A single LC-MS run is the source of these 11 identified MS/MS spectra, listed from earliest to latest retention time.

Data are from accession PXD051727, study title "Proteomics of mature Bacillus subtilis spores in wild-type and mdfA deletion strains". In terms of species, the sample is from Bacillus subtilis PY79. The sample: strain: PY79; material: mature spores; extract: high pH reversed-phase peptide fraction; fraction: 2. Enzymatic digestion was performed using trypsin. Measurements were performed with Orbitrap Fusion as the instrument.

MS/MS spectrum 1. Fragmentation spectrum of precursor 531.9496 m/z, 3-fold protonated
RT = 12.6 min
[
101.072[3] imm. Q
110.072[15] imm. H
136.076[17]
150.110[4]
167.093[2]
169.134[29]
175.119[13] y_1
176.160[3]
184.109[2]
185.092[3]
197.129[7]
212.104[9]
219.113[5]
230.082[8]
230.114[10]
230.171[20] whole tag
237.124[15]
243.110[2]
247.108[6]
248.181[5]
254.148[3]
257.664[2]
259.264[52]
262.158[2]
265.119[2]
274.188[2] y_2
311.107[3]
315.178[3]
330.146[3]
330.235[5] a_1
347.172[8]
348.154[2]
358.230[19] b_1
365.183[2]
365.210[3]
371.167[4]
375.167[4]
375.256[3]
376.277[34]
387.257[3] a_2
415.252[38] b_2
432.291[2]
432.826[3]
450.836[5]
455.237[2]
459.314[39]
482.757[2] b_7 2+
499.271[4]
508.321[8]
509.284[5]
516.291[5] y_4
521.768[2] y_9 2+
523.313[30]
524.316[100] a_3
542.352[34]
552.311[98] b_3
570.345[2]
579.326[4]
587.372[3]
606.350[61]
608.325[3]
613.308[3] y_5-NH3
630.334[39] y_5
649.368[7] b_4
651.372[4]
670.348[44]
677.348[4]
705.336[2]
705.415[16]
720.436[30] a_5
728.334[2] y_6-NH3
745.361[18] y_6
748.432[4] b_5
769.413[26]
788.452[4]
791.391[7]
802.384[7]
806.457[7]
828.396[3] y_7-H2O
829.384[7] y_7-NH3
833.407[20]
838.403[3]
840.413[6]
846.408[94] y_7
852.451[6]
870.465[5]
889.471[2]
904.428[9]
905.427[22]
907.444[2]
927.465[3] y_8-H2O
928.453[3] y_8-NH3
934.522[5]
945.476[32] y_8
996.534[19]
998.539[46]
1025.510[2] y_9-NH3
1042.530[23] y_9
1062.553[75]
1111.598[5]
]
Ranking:
#1 (tmt)-QGHPVTDNQNVR (99%)
Intensity explained: 42%
Backbone bonds with an ion: 10 of 11
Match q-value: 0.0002

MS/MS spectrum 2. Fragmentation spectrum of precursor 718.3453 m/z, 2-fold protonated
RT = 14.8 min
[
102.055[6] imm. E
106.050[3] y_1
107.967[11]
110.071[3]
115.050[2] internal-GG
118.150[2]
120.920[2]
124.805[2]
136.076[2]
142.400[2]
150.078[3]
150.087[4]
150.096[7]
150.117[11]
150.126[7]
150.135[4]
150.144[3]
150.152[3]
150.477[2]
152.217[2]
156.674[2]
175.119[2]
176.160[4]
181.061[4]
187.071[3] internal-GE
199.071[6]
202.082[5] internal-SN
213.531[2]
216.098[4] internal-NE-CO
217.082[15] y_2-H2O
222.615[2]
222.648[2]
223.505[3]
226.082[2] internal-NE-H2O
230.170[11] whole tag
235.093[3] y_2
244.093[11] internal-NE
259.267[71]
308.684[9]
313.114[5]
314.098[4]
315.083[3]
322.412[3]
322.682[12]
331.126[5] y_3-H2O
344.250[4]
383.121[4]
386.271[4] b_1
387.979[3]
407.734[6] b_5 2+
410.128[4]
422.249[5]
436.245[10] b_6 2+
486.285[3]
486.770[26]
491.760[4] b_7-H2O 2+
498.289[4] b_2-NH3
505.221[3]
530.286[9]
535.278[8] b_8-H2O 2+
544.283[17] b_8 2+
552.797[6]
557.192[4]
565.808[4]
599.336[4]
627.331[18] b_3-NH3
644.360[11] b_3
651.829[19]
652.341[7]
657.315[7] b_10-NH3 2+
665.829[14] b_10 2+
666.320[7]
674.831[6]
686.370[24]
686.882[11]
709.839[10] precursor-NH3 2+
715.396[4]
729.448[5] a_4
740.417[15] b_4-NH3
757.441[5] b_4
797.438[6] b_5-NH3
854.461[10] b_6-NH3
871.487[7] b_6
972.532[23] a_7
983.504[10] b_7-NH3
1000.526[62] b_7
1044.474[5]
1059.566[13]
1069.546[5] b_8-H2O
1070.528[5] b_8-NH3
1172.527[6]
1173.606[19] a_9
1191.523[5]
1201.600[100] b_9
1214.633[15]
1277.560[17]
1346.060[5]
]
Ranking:
#1 (tmt)-REEIGGESNES (99%)
Intensity explained: 51%
Backbone bonds with an ion: 9 of 10
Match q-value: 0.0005

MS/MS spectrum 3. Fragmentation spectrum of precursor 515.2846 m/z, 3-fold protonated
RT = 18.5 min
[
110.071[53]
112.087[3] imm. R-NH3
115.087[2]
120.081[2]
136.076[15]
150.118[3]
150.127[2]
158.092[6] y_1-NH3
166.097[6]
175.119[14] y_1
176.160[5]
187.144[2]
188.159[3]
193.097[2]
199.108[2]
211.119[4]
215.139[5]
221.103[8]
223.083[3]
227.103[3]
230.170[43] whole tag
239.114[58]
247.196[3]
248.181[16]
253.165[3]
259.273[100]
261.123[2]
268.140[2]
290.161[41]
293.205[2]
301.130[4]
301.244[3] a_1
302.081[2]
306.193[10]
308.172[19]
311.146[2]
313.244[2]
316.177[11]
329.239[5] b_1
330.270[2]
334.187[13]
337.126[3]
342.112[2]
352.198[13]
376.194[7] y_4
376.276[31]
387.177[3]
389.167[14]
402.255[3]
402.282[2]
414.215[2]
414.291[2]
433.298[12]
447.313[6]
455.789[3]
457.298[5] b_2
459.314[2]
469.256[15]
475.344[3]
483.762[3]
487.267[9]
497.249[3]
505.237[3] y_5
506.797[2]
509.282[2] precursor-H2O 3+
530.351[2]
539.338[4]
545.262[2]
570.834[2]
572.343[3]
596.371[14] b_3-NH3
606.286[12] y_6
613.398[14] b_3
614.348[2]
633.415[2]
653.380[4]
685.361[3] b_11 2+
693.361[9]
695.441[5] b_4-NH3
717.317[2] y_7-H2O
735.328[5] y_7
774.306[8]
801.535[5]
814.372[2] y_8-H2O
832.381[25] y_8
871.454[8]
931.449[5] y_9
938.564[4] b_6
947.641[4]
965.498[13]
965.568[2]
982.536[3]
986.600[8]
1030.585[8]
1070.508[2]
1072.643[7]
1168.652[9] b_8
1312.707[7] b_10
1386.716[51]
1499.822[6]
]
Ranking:
#1 (tmt)-VQRVPETESGGR (99%)
Intensity explained: 22%
Backbone bonds with an ion: 10 of 11
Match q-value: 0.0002

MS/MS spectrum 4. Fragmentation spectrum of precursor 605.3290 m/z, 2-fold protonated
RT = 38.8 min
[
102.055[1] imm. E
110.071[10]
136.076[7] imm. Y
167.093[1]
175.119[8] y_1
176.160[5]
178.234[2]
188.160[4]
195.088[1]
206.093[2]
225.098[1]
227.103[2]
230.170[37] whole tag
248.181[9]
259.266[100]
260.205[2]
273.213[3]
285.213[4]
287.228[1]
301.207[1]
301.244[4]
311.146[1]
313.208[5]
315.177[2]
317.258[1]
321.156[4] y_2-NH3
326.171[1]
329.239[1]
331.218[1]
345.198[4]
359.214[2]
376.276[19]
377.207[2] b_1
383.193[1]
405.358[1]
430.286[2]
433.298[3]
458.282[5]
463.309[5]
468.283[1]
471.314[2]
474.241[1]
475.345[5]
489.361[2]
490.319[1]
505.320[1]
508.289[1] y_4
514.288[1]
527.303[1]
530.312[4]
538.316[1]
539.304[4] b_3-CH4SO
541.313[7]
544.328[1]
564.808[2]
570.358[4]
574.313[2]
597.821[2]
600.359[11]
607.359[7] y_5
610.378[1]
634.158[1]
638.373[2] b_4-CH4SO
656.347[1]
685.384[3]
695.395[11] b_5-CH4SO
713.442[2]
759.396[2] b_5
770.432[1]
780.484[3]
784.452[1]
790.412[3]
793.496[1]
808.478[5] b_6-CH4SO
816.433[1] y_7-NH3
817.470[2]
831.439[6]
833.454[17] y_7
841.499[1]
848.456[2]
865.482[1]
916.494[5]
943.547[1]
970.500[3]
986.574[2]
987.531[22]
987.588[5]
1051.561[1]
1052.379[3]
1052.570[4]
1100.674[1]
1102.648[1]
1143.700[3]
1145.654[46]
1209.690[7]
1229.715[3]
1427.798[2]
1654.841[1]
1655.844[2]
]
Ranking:
#1 (tmt)-M(ox)PEVGIYR (90%)
Intensity explained: 21%
Backbone bonds with an ion: 5 of 7
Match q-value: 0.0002

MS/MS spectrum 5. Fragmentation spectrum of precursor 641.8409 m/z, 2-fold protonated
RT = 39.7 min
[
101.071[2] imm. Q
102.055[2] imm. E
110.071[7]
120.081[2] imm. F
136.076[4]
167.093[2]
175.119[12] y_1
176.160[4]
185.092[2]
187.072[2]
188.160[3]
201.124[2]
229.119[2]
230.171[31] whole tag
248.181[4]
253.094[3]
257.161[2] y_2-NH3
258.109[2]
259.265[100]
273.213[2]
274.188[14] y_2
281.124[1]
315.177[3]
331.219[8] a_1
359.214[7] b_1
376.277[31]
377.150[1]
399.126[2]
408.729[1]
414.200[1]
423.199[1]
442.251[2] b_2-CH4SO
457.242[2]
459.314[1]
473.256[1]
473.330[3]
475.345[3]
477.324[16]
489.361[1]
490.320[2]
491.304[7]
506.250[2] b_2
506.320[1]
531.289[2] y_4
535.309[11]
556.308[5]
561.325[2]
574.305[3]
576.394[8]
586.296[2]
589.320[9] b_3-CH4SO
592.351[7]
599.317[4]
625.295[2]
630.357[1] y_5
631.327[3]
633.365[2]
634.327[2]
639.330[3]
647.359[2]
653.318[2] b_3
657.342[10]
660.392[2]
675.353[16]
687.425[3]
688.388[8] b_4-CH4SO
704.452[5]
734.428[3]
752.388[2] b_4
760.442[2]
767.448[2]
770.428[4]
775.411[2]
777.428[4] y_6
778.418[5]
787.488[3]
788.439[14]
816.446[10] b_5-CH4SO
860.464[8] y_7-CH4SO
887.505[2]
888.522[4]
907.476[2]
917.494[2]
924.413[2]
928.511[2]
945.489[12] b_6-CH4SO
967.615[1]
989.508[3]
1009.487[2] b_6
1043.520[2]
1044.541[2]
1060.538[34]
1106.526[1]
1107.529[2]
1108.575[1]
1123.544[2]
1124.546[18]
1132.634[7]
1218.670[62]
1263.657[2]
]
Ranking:
#1 (tmt)-EM(ox)FVQEVR (90%)
Intensity explained: 22%
Backbone bonds with an ion: 6 of 7
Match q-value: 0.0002

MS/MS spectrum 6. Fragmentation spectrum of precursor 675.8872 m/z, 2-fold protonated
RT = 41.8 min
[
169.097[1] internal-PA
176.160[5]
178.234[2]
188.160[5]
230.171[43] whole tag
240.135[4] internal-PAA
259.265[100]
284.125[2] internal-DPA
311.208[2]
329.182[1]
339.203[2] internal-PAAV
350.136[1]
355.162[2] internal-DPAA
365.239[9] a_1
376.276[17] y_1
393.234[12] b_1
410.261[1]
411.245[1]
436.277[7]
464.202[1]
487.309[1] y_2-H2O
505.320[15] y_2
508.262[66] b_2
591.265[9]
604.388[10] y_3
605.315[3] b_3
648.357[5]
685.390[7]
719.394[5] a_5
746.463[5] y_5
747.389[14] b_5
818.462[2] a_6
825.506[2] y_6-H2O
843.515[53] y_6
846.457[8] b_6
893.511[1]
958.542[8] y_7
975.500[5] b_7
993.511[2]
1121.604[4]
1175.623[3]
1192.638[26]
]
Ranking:
#1 (tmt)-YDPAAVEK(tmt) (99%)
Intensity explained: 61%
Backbone bonds with an ion: 6 of 7
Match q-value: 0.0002

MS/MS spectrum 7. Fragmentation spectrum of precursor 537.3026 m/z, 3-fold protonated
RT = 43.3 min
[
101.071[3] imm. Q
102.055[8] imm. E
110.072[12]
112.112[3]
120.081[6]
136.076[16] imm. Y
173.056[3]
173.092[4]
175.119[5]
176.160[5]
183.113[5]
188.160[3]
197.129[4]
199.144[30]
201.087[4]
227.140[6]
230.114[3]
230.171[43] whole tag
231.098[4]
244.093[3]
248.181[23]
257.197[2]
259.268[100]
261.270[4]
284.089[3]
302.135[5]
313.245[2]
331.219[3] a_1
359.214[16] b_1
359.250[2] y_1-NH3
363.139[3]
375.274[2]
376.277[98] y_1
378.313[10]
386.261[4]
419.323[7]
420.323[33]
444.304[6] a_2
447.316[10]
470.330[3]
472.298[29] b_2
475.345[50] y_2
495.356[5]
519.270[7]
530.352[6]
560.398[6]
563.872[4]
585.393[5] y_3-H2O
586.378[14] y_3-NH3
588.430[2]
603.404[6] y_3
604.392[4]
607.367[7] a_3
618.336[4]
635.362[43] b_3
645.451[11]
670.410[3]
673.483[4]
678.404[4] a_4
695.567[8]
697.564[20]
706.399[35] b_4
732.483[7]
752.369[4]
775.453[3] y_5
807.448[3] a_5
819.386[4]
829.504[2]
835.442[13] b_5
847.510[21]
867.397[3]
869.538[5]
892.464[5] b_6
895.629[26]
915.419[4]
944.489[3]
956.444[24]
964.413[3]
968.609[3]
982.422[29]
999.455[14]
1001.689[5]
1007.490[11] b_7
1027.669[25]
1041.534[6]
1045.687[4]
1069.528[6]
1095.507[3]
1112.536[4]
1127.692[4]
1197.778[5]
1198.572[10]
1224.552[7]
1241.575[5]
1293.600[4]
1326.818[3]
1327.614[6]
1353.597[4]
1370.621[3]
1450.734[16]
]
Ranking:
#1 (tmt)-EIYAEGDQVK(tmt) (90%)
Intensity explained: 39%
Backbone bonds with an ion: 9 of 9
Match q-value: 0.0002

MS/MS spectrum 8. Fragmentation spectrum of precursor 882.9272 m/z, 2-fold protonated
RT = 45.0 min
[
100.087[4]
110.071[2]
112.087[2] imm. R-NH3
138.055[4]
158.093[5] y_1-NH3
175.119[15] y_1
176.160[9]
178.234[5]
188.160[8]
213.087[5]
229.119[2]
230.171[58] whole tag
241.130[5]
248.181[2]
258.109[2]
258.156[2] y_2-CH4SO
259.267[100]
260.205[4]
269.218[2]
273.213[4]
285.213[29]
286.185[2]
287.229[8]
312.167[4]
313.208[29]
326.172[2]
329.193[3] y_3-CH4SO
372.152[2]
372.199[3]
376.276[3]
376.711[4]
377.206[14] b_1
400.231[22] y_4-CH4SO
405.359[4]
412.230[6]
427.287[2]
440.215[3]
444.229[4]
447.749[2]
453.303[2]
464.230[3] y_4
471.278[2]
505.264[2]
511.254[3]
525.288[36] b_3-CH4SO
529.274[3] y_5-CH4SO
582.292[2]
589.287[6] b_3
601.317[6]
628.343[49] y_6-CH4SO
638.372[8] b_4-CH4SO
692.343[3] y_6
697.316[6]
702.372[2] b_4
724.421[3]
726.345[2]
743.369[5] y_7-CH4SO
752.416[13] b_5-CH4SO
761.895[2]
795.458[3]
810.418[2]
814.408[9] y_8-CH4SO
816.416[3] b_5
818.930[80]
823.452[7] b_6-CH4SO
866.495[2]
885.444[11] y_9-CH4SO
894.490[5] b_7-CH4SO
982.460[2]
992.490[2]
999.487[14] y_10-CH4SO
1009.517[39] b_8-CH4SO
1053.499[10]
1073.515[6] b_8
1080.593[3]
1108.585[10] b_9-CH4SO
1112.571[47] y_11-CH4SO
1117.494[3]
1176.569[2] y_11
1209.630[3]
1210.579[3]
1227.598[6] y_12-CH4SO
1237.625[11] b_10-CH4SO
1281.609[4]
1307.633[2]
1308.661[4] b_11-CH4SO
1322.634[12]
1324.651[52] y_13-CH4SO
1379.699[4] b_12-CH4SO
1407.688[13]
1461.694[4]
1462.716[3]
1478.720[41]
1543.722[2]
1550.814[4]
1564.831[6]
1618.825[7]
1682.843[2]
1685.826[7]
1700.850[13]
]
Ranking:
#1 (tmt)-M(ox)PDLNAADVEAAM(ox)R (90%)
Intensity explained: 48%
Backbone bonds with an ion: 7 of 13
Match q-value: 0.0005

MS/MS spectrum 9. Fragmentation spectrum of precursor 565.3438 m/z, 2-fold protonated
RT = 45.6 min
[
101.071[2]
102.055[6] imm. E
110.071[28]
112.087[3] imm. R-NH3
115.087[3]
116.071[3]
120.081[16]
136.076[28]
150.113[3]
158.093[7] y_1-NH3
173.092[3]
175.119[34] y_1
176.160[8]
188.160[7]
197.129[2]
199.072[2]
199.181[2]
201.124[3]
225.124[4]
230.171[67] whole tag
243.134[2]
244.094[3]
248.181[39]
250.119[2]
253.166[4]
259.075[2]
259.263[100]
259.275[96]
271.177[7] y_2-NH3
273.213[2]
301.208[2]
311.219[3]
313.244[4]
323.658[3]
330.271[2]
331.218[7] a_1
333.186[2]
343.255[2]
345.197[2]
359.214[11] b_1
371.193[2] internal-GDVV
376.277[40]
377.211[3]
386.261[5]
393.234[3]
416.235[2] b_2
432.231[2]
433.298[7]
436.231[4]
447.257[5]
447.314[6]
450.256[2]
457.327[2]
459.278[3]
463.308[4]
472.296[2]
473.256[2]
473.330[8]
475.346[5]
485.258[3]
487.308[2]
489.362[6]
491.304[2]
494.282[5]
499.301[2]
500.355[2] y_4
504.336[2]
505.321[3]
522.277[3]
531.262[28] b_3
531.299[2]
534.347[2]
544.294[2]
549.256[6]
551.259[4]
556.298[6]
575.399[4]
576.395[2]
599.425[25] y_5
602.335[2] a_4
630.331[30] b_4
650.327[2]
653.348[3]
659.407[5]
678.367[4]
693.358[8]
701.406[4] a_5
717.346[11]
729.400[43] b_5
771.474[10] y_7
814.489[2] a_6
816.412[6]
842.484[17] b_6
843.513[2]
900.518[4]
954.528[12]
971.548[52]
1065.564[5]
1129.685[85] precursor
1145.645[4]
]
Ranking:
#1 (tmt)-EGDVVIIR (99%)
Intensity explained: 37%
Backbone bonds with an ion: 7 of 7
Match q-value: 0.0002

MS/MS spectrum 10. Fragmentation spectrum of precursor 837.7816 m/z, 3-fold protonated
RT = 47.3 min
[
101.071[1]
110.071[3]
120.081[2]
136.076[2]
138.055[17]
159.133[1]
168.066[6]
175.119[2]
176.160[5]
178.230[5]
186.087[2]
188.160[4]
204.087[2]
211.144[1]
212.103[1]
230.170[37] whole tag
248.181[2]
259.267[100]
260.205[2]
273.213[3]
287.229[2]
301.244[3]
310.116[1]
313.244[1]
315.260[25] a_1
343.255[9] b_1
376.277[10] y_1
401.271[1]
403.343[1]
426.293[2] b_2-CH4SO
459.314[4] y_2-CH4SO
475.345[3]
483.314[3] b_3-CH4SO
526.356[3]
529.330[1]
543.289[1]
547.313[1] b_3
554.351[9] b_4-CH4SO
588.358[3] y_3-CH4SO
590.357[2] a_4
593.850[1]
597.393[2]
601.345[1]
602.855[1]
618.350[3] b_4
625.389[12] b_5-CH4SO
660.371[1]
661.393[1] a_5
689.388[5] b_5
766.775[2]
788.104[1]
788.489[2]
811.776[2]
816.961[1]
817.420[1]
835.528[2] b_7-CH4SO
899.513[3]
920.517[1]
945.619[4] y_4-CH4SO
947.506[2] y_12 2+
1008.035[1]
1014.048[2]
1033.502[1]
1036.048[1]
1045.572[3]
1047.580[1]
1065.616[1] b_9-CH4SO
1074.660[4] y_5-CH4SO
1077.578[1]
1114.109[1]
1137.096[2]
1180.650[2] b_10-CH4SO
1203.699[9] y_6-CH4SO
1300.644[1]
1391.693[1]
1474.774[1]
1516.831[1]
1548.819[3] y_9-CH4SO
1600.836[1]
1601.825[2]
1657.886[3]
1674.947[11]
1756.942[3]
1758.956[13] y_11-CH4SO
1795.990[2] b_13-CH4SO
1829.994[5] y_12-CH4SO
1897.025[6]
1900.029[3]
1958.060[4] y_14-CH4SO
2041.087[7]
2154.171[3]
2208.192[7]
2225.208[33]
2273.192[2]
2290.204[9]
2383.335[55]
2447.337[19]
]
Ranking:
#1 (tmt)-IM(ox)GAAPITEDEEK(tmt)EM(ox)K(tmt) (90%)
Intensity explained: 32%
Backbone bonds with an ion: 5 of 15
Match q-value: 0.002

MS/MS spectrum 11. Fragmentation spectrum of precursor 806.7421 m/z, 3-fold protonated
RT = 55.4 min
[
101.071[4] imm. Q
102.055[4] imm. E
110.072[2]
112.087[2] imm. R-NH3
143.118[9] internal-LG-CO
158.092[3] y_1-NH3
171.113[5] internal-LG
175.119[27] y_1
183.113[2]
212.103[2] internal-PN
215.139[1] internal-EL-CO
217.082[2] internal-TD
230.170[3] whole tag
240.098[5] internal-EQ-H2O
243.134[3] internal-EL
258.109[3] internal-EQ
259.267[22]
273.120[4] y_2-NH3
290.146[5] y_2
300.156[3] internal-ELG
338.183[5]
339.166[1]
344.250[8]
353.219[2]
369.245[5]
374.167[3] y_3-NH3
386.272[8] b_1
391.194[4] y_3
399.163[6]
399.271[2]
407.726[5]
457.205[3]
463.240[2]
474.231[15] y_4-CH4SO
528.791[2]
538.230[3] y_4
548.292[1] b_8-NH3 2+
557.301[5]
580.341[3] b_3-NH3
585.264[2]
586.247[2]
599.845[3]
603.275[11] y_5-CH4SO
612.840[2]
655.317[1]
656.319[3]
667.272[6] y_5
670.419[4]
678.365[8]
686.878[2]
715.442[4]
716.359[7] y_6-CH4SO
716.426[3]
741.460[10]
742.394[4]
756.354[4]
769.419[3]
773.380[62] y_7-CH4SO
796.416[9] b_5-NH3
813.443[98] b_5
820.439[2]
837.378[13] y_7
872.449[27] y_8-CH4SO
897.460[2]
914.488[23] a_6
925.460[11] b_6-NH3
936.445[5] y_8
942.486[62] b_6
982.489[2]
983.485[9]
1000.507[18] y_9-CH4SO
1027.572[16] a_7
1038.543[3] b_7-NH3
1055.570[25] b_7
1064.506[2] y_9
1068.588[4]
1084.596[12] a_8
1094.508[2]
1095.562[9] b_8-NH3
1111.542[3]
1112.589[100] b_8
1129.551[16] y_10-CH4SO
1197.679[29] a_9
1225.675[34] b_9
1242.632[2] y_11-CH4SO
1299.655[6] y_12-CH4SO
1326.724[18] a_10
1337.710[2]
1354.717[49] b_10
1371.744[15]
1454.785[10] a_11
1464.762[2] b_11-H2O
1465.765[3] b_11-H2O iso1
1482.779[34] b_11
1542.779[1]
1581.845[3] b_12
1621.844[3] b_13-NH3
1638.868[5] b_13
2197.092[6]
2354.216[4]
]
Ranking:
#1 (tmt)-RPNTDELGLEQVGIEM(ox)TDR (99%)
Intensity explained: 83%
Backbone bonds with an ion: 15 of 18
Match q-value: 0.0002